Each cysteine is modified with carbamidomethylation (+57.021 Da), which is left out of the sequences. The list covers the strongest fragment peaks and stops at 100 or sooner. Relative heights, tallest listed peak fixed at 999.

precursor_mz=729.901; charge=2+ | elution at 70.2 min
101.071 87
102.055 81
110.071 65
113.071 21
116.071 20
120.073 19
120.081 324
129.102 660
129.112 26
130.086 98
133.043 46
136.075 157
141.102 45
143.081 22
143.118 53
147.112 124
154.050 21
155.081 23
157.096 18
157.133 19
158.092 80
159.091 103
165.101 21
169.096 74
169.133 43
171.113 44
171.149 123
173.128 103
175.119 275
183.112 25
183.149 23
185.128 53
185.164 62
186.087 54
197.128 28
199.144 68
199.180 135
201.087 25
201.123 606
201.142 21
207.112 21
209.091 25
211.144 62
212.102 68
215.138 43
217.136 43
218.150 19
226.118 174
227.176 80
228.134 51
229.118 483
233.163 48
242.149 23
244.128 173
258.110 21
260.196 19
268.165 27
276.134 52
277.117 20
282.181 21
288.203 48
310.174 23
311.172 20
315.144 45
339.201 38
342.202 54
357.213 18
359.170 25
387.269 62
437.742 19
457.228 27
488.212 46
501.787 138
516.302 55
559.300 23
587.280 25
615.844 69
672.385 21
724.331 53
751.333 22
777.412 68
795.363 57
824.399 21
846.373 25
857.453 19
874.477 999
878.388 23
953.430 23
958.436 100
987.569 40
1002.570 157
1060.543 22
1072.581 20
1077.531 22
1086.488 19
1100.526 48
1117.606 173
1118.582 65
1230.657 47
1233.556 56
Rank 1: DLLDKPNFEVIR, 99%
Modifications: none
Cleavages seen: 8 of 11
Fragment matches: 102.055 immonium E, 120.081 immonium F, 129.112 immonium R, 158.092 y1-17, 175.119 y1, 199.180 internal LL-28, 201.123 a2, 212.102 internal PN, 227.176 internal LL, 229.118 b2, 244.128 internal DK, 277.117 internal FE, 288.203 y2, 342.202 b3, 357.213 internal LDK, 359.170 internal PNF, 387.269 y3, 437.742 y7^2, 457.228 b4, 488.212 internal PNFE, 501.787 y8^2, 559.300 y9^2, 587.280 internal PNFEV, 615.844 y10^2, 672.385 y11^2, 857.453 y7-17, 874.477 y7, 1002.570 y8, 1117.606 y9

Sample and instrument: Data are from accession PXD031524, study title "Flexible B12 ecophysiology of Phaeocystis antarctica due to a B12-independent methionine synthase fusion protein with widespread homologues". Origin (species): Phaeocystis antarctica. The digesting enzyme was trypsin. Instrument: Q Exactive.